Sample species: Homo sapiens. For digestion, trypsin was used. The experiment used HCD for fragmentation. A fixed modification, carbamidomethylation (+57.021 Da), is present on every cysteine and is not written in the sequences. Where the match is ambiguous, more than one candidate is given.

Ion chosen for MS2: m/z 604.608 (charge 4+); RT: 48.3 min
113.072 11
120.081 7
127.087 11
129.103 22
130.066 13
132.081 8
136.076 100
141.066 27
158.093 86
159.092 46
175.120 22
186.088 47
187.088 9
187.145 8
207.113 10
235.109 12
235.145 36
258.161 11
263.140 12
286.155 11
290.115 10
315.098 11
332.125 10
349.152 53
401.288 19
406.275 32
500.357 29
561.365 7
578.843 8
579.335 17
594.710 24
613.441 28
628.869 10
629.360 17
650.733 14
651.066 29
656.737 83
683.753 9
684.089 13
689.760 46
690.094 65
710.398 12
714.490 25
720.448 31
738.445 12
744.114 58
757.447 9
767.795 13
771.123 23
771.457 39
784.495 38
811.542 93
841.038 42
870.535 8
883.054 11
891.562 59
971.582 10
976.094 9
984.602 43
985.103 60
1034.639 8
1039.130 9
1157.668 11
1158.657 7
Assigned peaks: immonium Y (136.076), a2 (158.093), immonium W (159.092), y1 (175.120), b2 (186.088), internal AY-28 (207.113), internal AY (235.109), internal YV-28 (235.145), internal VW-28 (258.161), internal YV (263.140), internal VW (286.155), b3-17 (332.125), b3 (349.152), y3 (401.288), y7(2+) (406.275), y4 (500.357), y15(3+) (594.710), y5 (613.441), y16(3+) (656.737), y17(3+) (689.760), y17(3+)+i (690.094), y6 (714.490), y12(2+) (720.448), y18(3+) (744.114), y19(3+) (767.795), y13(2+) (784.495), y7 (811.542), y14(2+) (841.038), y15-17(2+) (883.054), y15(2+) (891.562), y16-17(2+) (976.094), y16(2+) (984.602), y16(2+)+i (985.103)
Peptide candidates:
1. NAYVWTLKGRTWKPTLVILR: 0.99
Elemental formula: C115H183N31O26
Species: Homo sapiens
Neutral mass: 2414.403 Da
Residues the ladder does not order: G9-K13